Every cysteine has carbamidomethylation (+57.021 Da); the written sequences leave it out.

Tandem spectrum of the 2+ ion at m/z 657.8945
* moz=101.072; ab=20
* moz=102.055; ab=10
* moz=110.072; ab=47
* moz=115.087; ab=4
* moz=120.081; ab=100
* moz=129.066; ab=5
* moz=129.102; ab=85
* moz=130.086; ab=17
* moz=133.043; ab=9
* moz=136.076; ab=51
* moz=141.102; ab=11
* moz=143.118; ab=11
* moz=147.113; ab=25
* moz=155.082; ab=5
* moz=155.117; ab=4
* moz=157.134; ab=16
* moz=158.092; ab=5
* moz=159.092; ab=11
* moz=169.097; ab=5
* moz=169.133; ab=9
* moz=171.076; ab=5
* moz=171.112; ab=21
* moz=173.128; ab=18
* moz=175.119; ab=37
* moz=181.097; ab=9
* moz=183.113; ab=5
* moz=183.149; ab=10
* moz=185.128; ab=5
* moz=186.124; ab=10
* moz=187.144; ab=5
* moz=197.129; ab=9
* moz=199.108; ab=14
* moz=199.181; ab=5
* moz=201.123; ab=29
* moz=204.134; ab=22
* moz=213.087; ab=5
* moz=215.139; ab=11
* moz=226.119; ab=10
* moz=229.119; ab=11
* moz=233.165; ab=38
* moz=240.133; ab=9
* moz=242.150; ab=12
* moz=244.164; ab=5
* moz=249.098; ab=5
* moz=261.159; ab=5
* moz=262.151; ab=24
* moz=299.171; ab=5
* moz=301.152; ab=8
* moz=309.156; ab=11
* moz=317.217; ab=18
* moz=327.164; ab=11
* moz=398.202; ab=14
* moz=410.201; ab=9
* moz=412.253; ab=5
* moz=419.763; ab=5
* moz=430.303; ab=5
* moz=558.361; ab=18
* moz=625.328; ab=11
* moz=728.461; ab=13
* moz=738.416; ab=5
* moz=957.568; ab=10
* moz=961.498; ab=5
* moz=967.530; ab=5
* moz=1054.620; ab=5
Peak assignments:
y1	147.11
y2	204.13
y3	317.22
y4	430.30
y6	558.36
y8	728.46
y10	957.57
y11	1054.62
b2	261.16
y1-H2O	129.10
y1-NH3	130.09
y2-H2O	186.12
a2	233.17
internal GAI	242.15
internal QAV	299.17
internal TQA	301.15
internal PTQ-H2O	309.16
internal PTQ	327.16
internal PTQA	398.20
imm. Q	101.07
imm. F	120.08
Ranking: {"FIPTQAVGAIIGK": "99%"}
Modified residues: none; Intensity explained: 48%; Cleavages seen: 8 of 12; Measured neutral mass: 1313.774 Da; Residues whose order the peaks leave open: F1-I2, T4-Q5, A6-V7, G8-A9

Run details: The sample derives from Homo sapiens. The sample: material: primary fibroblasts; treatment: untreated control; extract: nuclear protein fraction; method: LC-MS/MS Q Exactive, data-dependent, label-free. Note that fragmentation was by HCD.